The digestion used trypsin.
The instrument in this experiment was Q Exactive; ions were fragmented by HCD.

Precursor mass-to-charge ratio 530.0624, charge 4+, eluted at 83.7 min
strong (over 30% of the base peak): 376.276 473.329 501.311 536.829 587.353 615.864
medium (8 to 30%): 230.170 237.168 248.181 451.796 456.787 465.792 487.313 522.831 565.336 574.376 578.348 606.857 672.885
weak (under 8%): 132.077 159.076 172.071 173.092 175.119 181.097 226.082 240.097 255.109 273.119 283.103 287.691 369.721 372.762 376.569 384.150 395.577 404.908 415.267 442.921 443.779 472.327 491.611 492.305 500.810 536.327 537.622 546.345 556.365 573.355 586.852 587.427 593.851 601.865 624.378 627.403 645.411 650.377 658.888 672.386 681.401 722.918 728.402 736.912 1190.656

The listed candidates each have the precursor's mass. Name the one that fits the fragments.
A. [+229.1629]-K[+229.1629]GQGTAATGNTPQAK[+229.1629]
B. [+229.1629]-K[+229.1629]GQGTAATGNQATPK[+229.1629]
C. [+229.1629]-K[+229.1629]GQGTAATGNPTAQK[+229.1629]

B ([+229.1629]-K[+229.1629]GQGTAATGNQATPK[+229.1629]). b and y ion matches: 9 for A, 15 for B and 9 for C.

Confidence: almost certain, 99%
Ions assigned: 376.28 -> y1 +K[+229.1629], 473.33 -> y2 +P, 237.17 -> y2^2+, 574.38 -> y3 +T, 287.69 -> y3^2+, 645.41 -> y4 +A, 587.43 -> b1 +[+229.1629]-K[+229.1629], 415.27 -> b4^2+ +GQG, 465.79 -> b5^2+ +T, 501.31 -> b6^2+ +A, 536.83 -> b7^2+ +A, 587.35 -> b8^2+ +T, 615.86 -> b9^2+ +G, 672.89 -> b10^2+ +N, 736.91 -> b11^2+ +Q, 556.37 -> y3-18, 627.40 -> y4-18, 456.79 -> b5-18^2+, 492.31 -> b6-18^2+, 578.35 -> b8-18^2+, 606.86 -> b9-18^2+, 728.40 -> b11-17^2+, 159.08 -> internal GT, 172.07 -> internal GN, 173.09 -> internal TA, 255.11 -> internal TGN-18, 273.12 -> internal TGN, 230.17 -> whole tag